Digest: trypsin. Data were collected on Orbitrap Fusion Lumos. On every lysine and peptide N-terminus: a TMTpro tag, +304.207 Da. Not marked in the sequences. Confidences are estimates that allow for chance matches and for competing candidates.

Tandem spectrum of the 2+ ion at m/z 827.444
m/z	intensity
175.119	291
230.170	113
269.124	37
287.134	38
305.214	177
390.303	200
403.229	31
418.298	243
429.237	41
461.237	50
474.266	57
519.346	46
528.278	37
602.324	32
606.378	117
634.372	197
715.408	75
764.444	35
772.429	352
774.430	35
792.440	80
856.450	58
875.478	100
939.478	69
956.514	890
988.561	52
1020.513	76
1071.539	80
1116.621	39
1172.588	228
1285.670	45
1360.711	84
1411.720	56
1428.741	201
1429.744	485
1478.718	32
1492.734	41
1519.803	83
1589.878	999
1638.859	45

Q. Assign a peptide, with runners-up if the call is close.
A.
- ITDGTM[+15.9949]LQAVER [0.99]

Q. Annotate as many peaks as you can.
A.
- y(1)+, 175.119
- y(3)+, 403.229
- y(4)+, 474.266
- y(5)+, 602.324
- y(6)+, 715.408
- y(9)+, 1020.513
- b(1)+, 418.298
- b(2)+, 519.346
- b(3)+, 634.372
- b(5)+, 792.440
- b(6)+, 939.478
- y(2)-NH3+, 287.134
- y(9)-CH4SO+, 956.514
- y(10)-CH4SO+, 1071.539
- y(11)-CH4SO+, 1172.588
- b(5)-H2O+, 774.430
- b(6)-CH4SO+, 875.478
- b(7)-CH4SO+, 988.561
- b(8)-CH4SO+, 1116.621
- a(1)+, 390.303
- a(3)+, 606.378
- a(5)+, 764.444
- tag ion, 305.214

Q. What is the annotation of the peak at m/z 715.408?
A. The ion observed at m/z 715.408 is y(6)+. It represents the last 6 residues (LQAVER), charge 1+.

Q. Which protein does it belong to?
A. Coatomer subunit gamma-2 (Copg2, Q9QXK3), residues 131 to 142.

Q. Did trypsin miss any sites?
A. The peptide contains none.